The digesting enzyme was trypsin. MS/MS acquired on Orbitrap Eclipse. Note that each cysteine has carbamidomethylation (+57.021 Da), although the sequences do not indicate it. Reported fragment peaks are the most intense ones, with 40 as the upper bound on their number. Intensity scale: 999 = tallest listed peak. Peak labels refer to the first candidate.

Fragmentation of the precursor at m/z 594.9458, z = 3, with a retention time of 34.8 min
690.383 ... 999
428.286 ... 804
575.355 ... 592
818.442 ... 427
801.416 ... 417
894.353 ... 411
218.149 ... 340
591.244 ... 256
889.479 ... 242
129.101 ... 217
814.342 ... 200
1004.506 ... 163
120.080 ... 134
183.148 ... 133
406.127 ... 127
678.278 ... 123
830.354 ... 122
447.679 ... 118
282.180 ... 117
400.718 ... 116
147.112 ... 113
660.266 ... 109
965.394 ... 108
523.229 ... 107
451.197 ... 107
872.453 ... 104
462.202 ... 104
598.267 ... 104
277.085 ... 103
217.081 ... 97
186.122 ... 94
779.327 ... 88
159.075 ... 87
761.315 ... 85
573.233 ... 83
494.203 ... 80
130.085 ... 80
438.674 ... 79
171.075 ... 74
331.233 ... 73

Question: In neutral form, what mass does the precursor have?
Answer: Subtract 1.00728 from the m/z and multiply the result by 3: 1781.816 Da.

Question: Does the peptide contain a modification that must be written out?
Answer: Yes. On the peptide: oxidation on M3.

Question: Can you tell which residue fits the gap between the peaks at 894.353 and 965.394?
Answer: A gap of 71.041 fits alanine (A), residue mass 71.037.

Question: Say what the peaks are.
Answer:
ion	m/z
immonium F	120.080
y1-H2O	129.101
y1-NH3	130.085
y1	147.112
b2	186.122
internal ES	217.081
y2	218.149
internal M(ox)E	277.085
internal PIA	282.180
y3	331.233
y7-H2O++	400.718
internal M(ox)EE	406.127
y4	428.286
b8-H2O++	438.674
b8++	447.679
b4	462.202
b5-H2O	573.233
y5	575.355
b5	591.244
b6-H2O	660.266
b6	678.278
y6	690.383
b7-H2O	761.315
b7	779.327
y7-NH3	801.416
y7	818.442
b8-CH4SO	830.354
y8-NH3	872.453
y8	889.479
b8	894.353
b9	965.394
y9	1004.506

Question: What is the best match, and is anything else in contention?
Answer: GKM(ox)EESTDAQDFPIAK
Reliability: near certain, 99%
Could also be: none

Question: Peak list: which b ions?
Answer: b2, b4, b5, b6, b7, b8 and b9.

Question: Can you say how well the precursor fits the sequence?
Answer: Theoretical m/z = 594.9453, thus error = +0.8 ppm.